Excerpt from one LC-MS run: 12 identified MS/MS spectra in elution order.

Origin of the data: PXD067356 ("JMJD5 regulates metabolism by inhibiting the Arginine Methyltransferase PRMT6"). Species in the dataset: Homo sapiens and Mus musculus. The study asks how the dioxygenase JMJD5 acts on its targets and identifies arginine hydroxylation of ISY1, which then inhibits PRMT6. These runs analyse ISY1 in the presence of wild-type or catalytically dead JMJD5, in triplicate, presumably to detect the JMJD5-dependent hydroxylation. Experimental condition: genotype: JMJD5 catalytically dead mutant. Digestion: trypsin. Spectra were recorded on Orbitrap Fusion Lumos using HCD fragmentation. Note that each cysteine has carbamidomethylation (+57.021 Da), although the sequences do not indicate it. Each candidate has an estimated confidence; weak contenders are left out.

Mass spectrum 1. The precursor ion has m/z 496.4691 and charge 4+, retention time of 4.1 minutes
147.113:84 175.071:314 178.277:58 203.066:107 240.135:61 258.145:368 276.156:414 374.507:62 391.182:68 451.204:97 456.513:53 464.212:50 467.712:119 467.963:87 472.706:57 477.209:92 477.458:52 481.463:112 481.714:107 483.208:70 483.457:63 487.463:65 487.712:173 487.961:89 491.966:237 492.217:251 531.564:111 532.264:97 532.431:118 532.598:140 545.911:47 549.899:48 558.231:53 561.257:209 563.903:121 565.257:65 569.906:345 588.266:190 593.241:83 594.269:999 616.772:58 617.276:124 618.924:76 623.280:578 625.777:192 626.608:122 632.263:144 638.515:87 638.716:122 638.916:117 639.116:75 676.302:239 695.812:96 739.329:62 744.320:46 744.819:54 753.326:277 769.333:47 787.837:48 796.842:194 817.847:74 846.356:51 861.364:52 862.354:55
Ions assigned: 147.113 y1; 175.071 a2; 203.066 b2; 258.145 y2-H2O; 276.156 y2; 374.507 y9(3+); 391.182 y3; 451.204 y11(3+); 464.212 b12(3+); 467.712 y16(4+); 467.963 y16(4+) iso1; 491.966 precursor-H2O(4+); 492.217 precursor-NH3(4+); 531.564 b14(3+); 561.257 y9(2+); 565.257 y14(3+); 569.906 b15(3+); 593.241 y5; 594.269 y15(3+); 616.772 y10-H2O(2+); 623.280 y16(3+); 625.777 y10(2+); 632.263 b6; 676.302 y11(2+); 695.812 b12(2+); 739.329 b13(2+); 769.333 y13(2+); 787.837 b14-H2O(2+); 796.842 b14(2+); 862.354 b8
Best candidate: DSSRGETEERKDSDDEK - very strong

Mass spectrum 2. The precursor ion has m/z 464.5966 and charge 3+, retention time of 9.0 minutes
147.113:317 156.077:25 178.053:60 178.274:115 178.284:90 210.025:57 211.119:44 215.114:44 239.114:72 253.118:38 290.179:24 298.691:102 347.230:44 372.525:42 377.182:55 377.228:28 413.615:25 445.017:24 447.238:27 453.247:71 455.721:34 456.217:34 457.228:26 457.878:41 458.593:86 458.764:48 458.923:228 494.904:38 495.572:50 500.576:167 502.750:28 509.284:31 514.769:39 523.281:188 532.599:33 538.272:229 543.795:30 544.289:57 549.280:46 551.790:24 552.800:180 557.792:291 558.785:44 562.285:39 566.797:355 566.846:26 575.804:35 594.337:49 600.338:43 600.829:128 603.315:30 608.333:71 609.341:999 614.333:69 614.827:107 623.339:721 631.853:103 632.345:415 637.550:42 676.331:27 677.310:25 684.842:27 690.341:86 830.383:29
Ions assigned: 147.113 y1; 347.230 y3; 377.228 b6(2+); 453.247 y7-H2O(2+); 458.593 precursor-H2O(3+); 458.764 b7(2+); 458.923 precursor-NH3(3+); 514.769 b8-NH3(2+); 523.281 b8(2+); 557.792 b9-H2O(2+); 566.797 b9(2+); 614.333 b10-H2O(2+); 614.827 b10-NH3(2+); 623.339 b10(2+); 632.345 y10(2+)
Best candidate: KPRSQRYESLK - very strong

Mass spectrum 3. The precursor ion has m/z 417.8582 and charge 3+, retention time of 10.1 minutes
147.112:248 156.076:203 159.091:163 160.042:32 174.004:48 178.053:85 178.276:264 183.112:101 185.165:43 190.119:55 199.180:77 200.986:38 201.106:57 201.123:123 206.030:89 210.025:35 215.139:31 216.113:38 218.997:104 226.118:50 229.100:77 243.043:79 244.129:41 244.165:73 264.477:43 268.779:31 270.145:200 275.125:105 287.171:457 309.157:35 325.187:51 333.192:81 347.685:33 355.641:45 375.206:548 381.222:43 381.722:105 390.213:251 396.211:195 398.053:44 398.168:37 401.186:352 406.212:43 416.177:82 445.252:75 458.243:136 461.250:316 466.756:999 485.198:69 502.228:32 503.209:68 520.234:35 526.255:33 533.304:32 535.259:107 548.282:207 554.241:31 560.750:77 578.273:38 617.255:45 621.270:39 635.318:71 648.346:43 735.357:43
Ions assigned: 147.112 y1; 159.091 immonium W; 226.118 b2-H2O; 244.129 b2; 309.157 y6-H2O(2+); 333.192 y2; 390.213 y3; 398.168 b4-H2O; 416.177 b4; 461.250 y4; 485.198 b5-H2O; 503.209 b5; 548.282 y5; 617.255 b6; 635.318 y6
Best candidate: DKGDSNSSAGWK - very strong

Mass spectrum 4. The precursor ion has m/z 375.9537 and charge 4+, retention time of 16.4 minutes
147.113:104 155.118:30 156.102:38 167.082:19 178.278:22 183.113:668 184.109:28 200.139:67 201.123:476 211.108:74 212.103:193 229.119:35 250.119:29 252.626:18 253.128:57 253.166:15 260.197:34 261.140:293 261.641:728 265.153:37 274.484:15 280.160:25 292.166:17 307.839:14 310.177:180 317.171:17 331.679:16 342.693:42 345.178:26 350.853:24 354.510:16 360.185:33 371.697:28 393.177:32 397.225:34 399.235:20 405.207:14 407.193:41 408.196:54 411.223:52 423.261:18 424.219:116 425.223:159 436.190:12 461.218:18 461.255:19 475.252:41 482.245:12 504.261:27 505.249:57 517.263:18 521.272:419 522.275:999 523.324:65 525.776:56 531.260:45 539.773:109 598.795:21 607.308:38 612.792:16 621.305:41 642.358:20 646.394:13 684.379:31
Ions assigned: 147.113 y1; 253.166 b2-NH3; 260.197 y2; 274.484 b6(3+); 317.171 b7(3+); 331.679 y5-H2O(2+); 342.693 b5(2+); 360.185 b8(3+); 371.697 precursor-NH3(4+); 399.235 b3; 411.223 b6(2+); 423.261 y3; 475.252 b7(2+); 531.260 b8-NH3(2+); 539.773 b8(2+); 607.308 y9-H2O(2+); 612.792 b9-NH3(2+); 621.305 b9(2+); 684.379 b5
Best candidate: LREERHQEYLK - strong

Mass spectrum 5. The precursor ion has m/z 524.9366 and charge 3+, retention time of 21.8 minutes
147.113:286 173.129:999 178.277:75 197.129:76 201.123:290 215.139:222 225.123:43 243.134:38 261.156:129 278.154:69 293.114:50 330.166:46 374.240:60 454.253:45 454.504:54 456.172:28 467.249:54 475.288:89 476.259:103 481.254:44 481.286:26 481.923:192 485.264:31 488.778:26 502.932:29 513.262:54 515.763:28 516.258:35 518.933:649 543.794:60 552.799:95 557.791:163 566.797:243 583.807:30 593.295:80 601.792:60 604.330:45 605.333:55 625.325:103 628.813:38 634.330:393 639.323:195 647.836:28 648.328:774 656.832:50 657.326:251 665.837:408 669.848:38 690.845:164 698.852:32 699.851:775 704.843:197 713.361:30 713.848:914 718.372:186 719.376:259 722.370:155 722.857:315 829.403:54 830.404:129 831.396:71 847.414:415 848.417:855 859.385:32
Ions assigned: 147.113 y1; 215.139 a2; 225.123 b2-H2O; 243.134 b2; 278.154 y2; 476.259 b9-H2O(2+); 481.923 y12(3+); 485.264 b9(2+); 518.933 precursor-H2O(3+); 557.791 b10-H2O(2+); 566.797 b10(2+); 593.295 y9-NH3(2+); 628.813 y10-NH3(2+); 639.323 b11-H2O(2+); 648.328 b11(2+); 656.832 y11-H2O(2+); 657.326 y11-NH3(2+); 665.837 y11(2+); 704.843 b12-H2O(2+); 713.848 b12(2+)
Best candidate: ELGAARRSQYYMK - very strong

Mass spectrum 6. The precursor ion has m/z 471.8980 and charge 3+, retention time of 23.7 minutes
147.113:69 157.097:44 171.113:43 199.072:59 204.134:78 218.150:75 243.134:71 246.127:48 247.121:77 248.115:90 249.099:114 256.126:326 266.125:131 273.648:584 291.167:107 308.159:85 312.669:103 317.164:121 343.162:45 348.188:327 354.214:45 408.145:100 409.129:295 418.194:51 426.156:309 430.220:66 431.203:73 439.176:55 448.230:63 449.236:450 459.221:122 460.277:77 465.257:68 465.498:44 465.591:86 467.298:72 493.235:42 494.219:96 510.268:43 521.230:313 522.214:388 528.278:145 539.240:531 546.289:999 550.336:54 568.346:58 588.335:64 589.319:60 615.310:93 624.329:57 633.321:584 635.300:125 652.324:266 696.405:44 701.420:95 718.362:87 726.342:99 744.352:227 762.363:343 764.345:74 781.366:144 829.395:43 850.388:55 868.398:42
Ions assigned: 147.113 y1; 204.134 y2; 243.134 LE internal; 248.115 b2-H2O; 249.099 b2-NH3; 266.125 b2; 273.648 y6(2+); 291.167 y3; 308.159 y7-H2O(2+); 317.164 y7(2+); 343.162 SPTG internal; 348.188 y4; 408.145 b3-H2O; 409.129 b3-NH3; 426.156 b3; 449.236 y5; 521.230 b4-H2O; 522.214 b4-NH3; 528.278 y6-H2O; 539.240 b4; 546.289 y6; 615.310 y7-H2O; 624.329 a5; 633.321 y7; 635.300 b5-NH3; 652.324 b5; 744.352 y8-H2O; 762.363 y8; 764.345 b6-NH3; 781.366 b6; 850.388 b7-H2O; 868.398 b7
Best candidate: QHCLLESPTGSGK - very strong
Further peaks fit a co-eluting peptide: KPQLTQEELEAK/3 at m/z 471.92, with 218.150 y2; 354.214 b3; 460.277 y4; 467.298 b4; 568.346 b5; 589.319 y5; 696.405 b6; 718.362 y6

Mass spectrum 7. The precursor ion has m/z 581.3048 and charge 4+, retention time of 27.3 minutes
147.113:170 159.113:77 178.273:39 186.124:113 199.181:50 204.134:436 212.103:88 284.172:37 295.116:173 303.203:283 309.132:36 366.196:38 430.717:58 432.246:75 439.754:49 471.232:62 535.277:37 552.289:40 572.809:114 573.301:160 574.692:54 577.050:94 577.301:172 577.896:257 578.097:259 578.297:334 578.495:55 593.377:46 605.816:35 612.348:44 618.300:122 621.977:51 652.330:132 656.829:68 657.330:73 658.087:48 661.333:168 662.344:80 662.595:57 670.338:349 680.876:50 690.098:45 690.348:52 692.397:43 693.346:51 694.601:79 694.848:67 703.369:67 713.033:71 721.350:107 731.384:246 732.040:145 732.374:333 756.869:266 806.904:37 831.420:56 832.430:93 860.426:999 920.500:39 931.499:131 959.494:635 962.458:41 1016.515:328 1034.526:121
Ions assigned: 147.113 y1; 186.124 b2; 577.050 precursor-NH3(4+); 577.301 precursor-NH3(4+) iso1; 612.348 b11(2+); 621.977 b16(3+); 657.330 y11(2+); 680.876 b12(2+); 703.369 y6; 713.033 y18(3+); 732.040 y19(3+); 732.374 y19(3+) iso1; 831.420 y7; 962.458 y8
Best candidate: KGPSLQQRNLTHMQDEVNVK - strong
Further peaks fit a co-eluting peptide: RANEFLEVGK/2 at m/z 581.81, with 204.134 y2; 303.203 y3; 432.246 y4; 471.232 b4; 618.300 b5; 692.397 y6; 731.384 b6; 860.426 b7; 959.494 b8; 1016.515 b9

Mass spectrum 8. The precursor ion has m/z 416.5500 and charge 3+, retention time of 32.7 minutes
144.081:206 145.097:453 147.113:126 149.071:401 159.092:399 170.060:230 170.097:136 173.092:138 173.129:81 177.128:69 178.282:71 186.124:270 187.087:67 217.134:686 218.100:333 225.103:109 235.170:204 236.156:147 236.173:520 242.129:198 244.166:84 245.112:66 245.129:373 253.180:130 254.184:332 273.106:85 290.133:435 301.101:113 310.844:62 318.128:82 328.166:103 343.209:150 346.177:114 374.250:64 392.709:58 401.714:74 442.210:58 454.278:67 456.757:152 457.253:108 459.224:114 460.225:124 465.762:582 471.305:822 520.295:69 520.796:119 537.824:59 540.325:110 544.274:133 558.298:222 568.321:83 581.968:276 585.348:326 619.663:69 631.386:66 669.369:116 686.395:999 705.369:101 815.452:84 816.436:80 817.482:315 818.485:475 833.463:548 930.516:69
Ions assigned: 147.113 y1; 159.092 immonium W; 236.156 y4(2+); 290.133 a2; 310.844 y8(3+); 318.128 b2; 328.166 PFT-H2O internal; 346.177 PFT internal; 374.250 y3; 454.278 y4-NH3; 456.757 y8-H2O(2+); 457.253 y8-NH3(2+); 465.762 y8(2+); 471.305 y4; 568.321 y5-NH3; 585.348 y5; 669.369 y6-NH3; 686.395 y6; 815.452 y7-H2O; 816.436 y7-NH3; 833.463 y7; 930.516 y8
Best candidate: WMPFTNPARK - very strong

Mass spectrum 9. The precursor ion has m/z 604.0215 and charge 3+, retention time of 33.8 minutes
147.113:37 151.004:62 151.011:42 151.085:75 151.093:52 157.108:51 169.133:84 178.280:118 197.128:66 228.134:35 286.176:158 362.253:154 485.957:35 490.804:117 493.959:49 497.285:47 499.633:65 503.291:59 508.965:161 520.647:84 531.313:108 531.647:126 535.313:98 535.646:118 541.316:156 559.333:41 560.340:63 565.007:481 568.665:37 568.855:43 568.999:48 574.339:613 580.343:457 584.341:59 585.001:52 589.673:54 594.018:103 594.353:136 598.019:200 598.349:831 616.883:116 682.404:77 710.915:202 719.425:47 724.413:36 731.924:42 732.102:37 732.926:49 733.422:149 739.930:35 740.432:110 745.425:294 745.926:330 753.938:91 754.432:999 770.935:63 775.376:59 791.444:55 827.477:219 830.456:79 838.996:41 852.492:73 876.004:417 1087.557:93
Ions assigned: 286.176 y3; 362.253 b6(2+); 490.804 b8(2+); 560.340 b9-NH3(2+); 568.855 b9(2+); 598.019 precursor-H2O(3+); 598.349 precursor-NH3(3+); 616.883 b10-NH3(2+); 682.404 b11-NH3(2+); 710.915 b12-NH3(2+); 719.425 b12(2+); 753.938 b13-H2O(2+); 754.432 b13-NH3(2+); 770.935 y14(2+); 827.477 y15(2+); 830.456 y8; 852.492 b15-NH3(2+); 1087.557 y10
Best candidate: RLIALRQERLMGSPVA - strong

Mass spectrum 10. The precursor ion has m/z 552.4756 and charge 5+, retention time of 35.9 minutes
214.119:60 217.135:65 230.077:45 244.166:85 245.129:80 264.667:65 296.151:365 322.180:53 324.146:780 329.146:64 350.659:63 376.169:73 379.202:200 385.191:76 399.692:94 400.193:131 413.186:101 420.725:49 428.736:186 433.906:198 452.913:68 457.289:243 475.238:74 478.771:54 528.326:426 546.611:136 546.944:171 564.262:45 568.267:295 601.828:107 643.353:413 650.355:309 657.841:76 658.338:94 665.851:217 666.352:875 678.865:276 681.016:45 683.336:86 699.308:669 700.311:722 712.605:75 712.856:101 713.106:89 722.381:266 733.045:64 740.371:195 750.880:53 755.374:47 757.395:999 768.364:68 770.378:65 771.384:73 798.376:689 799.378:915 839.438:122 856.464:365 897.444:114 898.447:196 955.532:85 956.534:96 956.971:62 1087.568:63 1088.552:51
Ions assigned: 413.186 b4-H2O; 433.906 y11(3+); 452.913 y12(3+); 601.828 y10(2+); 650.355 y11(2+); 678.865 y12(2+); 681.016 y19(3+); 700.311 b7-H2O; 722.381 y13(2+); 733.045 y21(3+); 956.971 y18(2+)
Best candidate: EGMLMGVKPGEDASGPAEDLVRRSEK - strong
Further peaks fit a co-eluting peptide: HWPFMVVNDAGRPK/3 at m/z 551.95, with 244.166 y2; 324.146 b2; 457.289 y4; 528.326 y5; 568.267 b4; 643.353 y6; 699.308 b5; 757.395 y7; 798.376 b6; 856.464 y8; 897.444 b7; 955.532 y9

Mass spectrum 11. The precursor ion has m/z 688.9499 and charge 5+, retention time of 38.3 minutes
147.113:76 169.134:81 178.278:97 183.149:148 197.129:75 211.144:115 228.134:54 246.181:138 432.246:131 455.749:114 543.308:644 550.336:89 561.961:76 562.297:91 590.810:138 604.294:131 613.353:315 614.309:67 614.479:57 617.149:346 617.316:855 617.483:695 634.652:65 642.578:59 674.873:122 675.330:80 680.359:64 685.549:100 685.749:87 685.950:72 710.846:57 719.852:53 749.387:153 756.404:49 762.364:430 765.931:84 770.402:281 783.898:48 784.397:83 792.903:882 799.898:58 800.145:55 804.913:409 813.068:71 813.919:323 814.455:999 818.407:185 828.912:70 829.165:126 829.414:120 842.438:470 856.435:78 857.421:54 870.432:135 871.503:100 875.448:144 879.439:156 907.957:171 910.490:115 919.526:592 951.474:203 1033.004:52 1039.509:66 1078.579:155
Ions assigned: 147.113 y1; 169.134 PV-CO internal; 197.129 PV internal; 246.181 y2; 432.246 y4; 561.961 y16(3+); 562.297 b10(2+); 590.810 b11(2+); 604.294 y6; 634.652 y18(3+); 675.330 y7; 680.359 b13-NH3(2+); 685.549 precursor-NH3(5+); 685.749 precursor-NH3(5+) iso1; 685.950 precursor-NH3(5+) iso2; 749.387 y14(2+); 762.364 y8; 770.402 b14(2+); 783.898 y15-H2O(2+); 784.397 y15-NH3(2+); 792.903 y15(2+); 804.913 b15-H2O(2+); 813.919 b15(2+); 818.407 b22(3+); 842.438 y16(2+); 857.421 y24(3+); 870.432 b16-H2O(2+); 871.503 b8; 875.448 y9; 879.439 b16(2+); 907.957 y17(2+); 951.474 y18(2+); 1033.004 y19(2+); 1039.509 y29(3+)
Best candidate: KPVVTFQAHDGPVYSMVSTDRHLLSAGDGEVK - very strong

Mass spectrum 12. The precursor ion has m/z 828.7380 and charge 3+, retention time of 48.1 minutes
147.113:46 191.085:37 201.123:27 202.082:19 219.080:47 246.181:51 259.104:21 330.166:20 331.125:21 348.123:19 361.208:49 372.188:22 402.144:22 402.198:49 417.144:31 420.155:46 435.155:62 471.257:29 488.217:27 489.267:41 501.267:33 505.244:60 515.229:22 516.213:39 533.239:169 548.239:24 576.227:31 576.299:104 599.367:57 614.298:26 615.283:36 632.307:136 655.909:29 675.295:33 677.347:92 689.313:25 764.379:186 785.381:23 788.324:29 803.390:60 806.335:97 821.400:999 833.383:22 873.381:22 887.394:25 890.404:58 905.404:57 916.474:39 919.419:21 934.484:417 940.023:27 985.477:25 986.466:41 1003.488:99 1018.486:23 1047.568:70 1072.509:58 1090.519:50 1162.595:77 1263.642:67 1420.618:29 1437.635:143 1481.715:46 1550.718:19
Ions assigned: 147.113 y1; 191.085 a2; 201.123 IS internal; 202.082 SN internal; 219.080 b2; 246.181 y2; 259.104 SNG internal; 330.166 TDI internal; 331.125 SQD internal; 348.123 MTD internal; 361.208 y3; 372.188 SNGI internal; 402.144 b4-H2O; 402.198 y8-H2O(2+); 420.155 b4; 435.155 SMTD internal; 471.257 y4-H2O; 489.267 y4; 505.244 a5; 515.229 b5-H2O; 516.213 b5-NH3; 533.239 b5; 576.299 y5; 614.298 b6-H2O; 615.283 b6-NH3; 632.307 b6; 677.347 y6; 764.379 y7; 803.390 y8-H2O; 821.400 y8; 833.383 b8; 873.381 b9-NH3; 890.404 b9; 916.474 y9-H2O; 934.484 y9; 985.477 b10-H2O; 986.466 b10-NH3; 1003.488 b10; 1047.568 y10; 1072.509 b11-H2O; 1090.519 b11; 1162.595 y11; 1263.642 y12; 1420.618 b14-NH3; 1437.635 b14; 1481.715 y14; 1550.718 b15
Best candidate: MSSNIVSNGISMTDILGSTSQDVK - very strong